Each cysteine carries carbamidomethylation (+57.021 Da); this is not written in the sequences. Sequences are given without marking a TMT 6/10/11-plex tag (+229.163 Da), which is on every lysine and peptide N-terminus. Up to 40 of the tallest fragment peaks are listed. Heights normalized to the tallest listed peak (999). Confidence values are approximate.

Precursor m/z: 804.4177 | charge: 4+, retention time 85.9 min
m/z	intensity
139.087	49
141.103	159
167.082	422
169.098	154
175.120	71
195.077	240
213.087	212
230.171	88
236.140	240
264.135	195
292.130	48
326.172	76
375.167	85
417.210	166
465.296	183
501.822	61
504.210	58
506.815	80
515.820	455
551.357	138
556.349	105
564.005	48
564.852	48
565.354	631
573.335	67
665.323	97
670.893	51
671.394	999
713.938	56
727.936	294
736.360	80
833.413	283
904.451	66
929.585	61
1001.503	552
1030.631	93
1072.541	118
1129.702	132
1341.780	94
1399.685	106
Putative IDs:
#1 AKAAETVPDLPS(ph)PPTEAPAPASNTSTR - fairly high
Elemental formula: C130[13C]8H227N34[15N]2O49P
Error: +2.9 ppm
Cleavages seen: 13 of 26
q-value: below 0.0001
Source protein: TOM1-like protein 2 (Tom1l2, Q5SRX1)
Position in protein: 468-494
Precursor neutral mass: 3213.642 Da
Order not fixed by the main ion series: A1-E5, P8-D9, P11-P13, P14-E16, S22-T26
Peak identities: 141.103 [internal AP-CO], 169.098 [internal AP], 175.120 [y1], 213.087 [internal PD], 230.171 [whole tag], 326.172 [internal PDL], 417.210 [y8(2+)], 465.296 [b5(2+)], 506.815 [b6-H2O(2+)], 515.820 [b6(2+)], 556.349 [b7-H2O(2+)], 565.354 [b7(2+)], 665.323 [y6], 671.394 [b9(2+)], 727.936 [b10(2+)], 736.360 [y7], 833.413 [y8], 904.451 [y9], 929.585 [b5], 1001.503 [y10], 1030.631 [b6], 1072.541 [y11], 1129.702 [b7], 1341.780 [b9], 1399.685 [y14]

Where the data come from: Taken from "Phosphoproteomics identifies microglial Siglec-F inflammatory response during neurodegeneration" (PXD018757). This one is from Mus musculus. Experimental condition: method: TMT labelled, phosphopeptide enrichment, LC-MS/MS. Enzyme: trypsin. The experiment used HCD for fragmentation.